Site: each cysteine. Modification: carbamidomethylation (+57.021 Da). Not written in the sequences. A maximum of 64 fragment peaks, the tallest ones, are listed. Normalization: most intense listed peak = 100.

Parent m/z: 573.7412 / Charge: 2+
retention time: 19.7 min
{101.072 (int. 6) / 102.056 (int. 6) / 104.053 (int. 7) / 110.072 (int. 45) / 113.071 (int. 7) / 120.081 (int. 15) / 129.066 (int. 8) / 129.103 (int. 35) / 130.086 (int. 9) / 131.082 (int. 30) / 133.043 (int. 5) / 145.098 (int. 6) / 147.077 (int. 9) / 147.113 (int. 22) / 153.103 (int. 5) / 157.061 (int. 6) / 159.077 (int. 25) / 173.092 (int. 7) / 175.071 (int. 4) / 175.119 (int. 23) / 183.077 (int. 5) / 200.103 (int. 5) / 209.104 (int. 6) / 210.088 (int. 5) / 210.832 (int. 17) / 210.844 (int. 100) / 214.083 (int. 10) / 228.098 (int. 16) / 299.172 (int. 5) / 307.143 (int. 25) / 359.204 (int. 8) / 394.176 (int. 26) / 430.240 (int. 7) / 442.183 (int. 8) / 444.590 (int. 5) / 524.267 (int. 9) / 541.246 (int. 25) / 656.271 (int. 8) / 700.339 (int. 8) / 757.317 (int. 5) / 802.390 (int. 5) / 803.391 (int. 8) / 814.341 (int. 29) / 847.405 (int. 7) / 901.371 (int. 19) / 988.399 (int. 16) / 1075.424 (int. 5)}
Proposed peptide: ASSSGTDFSCK (99%)
Formula: C45H71N13O20S
Calculated monoisotopic mass: 1145.4659 Da
Precursor error: +1.7 ppm
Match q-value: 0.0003
Precursor neutral mass: 1145.468 Da
What each peak is: imm. F at 120.081; y1-H2O at 129.103; y1-NH3 at 130.086; a2 at 131.082; imm. C(cam) at 133.043; int. SS-CO at 147.077; y1 at 147.113; int. SS-H2O at 157.061; b2 at 159.077; int. SS at 175.071; b3-H2O at 228.098; y2 at 307.143; y3 at 394.176; y8-H2O++ at 442.183; y4 at 541.246; y5 at 656.271; y6 at 757.317; y7 at 814.341; y8 at 901.371; y9 at 988.399

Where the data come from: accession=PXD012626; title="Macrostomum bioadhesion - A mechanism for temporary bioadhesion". Biological source: Macrostomum lignano. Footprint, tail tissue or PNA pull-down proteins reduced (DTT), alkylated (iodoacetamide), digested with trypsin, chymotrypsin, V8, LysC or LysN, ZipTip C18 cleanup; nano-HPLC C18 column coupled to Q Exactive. Sample details: strain: DV1; material: tail tissue; extract: deglycosylated. Protein cleavage by trypsin. Spectra were recorded on Q Exactive using HCD fragmentation.